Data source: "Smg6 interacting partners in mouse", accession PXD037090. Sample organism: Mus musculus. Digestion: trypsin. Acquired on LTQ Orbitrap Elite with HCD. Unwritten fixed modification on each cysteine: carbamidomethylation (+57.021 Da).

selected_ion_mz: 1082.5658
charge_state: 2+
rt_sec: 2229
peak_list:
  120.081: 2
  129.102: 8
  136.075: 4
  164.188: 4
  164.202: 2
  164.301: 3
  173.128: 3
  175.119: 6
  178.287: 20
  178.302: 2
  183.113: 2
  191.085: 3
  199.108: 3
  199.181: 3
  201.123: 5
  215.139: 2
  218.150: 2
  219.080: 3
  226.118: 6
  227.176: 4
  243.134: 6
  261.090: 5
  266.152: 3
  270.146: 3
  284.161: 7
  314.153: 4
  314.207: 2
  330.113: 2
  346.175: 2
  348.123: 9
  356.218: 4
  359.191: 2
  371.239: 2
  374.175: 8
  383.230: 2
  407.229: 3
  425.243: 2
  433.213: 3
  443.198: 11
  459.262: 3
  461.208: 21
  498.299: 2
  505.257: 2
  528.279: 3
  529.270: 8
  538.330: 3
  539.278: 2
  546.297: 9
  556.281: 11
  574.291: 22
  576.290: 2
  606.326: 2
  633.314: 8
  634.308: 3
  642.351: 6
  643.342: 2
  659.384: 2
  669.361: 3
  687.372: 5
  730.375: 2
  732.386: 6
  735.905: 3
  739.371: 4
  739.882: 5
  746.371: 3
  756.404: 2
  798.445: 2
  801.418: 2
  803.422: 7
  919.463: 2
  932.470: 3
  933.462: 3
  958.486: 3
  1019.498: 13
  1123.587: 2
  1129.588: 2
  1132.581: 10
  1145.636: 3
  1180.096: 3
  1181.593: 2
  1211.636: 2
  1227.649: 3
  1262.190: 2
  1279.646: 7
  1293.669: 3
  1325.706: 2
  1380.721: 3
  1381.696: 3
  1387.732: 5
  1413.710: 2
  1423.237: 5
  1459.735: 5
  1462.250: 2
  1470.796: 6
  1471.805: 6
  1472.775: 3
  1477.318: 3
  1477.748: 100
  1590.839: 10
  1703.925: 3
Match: LSMELLPTFLSEAVGACAVR
Confidence: confident
Modified residues: only the fixed ones | Formula: C95H158N24O29S2 | Precursor error: +4.7 ppm | Explained intensity: 65% | Bonds covered: 14 of 19 | From protein: Glycerol-3-phosphate acyltransferase 2, mitochondrial (Gpat2, Q14DK4) | Order not fixed by the main ion series: L1-S2, M3-E4, P7-T8, C17-V19
Interpreted peaks: 1477.748: y14, 574.291: b5, 461.208: b4, 1019.498: y10, 443.198: b4-H2O, 556.281: b5-H2O, 1590.839: y15, 1132.581: y11, 348.123: SME internal, 546.297: a5, 633.314: y6, 374.175: MEL internal, 1279.646: y12, 803.422: y8, 732.386: y7, 243.134: EL internal, 175.119: y1, 1459.735: y14-H2O, 201.123: b2, 687.372: b6, 261.090: ME internal, 356.218: ELL internal, 739.371: y14++, 227.176: LL internal, 314.153: b3-H2O, 1703.925: y16, 173.128: a2, 433.213: a4, 219.080: SM internal, 199.181: LL-CO internal, 932.470: y9, 669.361: b6-H2O, 199.108: PT internal, 1145.636: b10, 459.262: LPTF internal, 191.085: SM-CO internal, 659.384: a6, 505.257: y4, 576.290: y5, 330.113: SME-H2O internal, 120.081: immonium F, 346.175: PTF internal, 183.113: b2-H2O, 215.139: EL-CO internal, 730.375: y14-H2O++